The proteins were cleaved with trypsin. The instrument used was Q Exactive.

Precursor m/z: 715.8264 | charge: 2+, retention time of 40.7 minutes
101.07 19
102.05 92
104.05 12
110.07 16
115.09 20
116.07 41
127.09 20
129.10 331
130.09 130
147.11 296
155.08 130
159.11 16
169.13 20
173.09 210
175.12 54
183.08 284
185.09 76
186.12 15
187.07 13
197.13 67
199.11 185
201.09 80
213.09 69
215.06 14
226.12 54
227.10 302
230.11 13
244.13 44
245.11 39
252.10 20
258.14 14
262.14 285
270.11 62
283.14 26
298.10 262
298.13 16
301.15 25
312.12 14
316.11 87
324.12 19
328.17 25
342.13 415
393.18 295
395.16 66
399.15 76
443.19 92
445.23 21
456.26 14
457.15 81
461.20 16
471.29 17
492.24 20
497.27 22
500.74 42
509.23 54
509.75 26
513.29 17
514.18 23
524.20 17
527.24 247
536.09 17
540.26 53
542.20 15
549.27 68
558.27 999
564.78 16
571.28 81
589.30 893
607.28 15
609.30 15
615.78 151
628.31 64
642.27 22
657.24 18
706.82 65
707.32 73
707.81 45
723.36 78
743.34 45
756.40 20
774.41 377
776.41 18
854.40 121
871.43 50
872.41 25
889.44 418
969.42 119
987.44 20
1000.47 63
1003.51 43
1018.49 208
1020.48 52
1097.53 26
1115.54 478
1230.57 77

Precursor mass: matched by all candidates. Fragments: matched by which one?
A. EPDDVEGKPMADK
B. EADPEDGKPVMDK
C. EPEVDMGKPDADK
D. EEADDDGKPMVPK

The answer is EADPEDGKPVMDK, option B.

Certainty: firm, 99%
Annotated peaks: 102.05: a1, 104.05: imm. M, 129.10: y1-H2O, 130.09: y1-NH3, 147.11: y1, 169.13: int PV-CO, 173.09: a2, 183.08: b2-H2O, 185.09: int DP-CO, 186.12: int GK, 187.07: int AD, 197.13: int PV, 199.11: int PE-CO, 201.09: b2, 213.09: int DP, 227.10: int PE, 244.13: y2-H2O, 245.11: y2-NH3, 262.14: y2, 298.10: b3-H2O, 301.15: int DGK, 316.11: b3, 324.12: int DPE-H2O, 328.17: int PVM, 342.13: int DPE, 393.18: y3, 395.16: b4-H2O, 399.15: int PEDG, 443.19: int PVMD, 445.23: y8^2, 456.26: int KPVM, 457.15: int DPED, 461.20: b9-H2O^2, 492.24: y4, 500.74: y9-H2O^2, 509.75: y9^2, 524.20: b5-H2O, 527.24: int PEDGK, 542.20: b5, 549.27: y10-H2O^2, 558.27: y10^2, 571.28: y5-H2O, 589.30: y5, 615.78: y11^2, 657.24: b6, 706.82: parent-H2O^2, 707.32: parent-H2O^2 13C, 756.40: y7-H2O, 774.41: y7, 871.43: y8-H2O, 872.41: y8-NH3, 889.44: y8, 1000.47: y9-H2O, 1018.49: y9, 1097.53: y10-H2O, 1115.54: y10, 1230.57: y11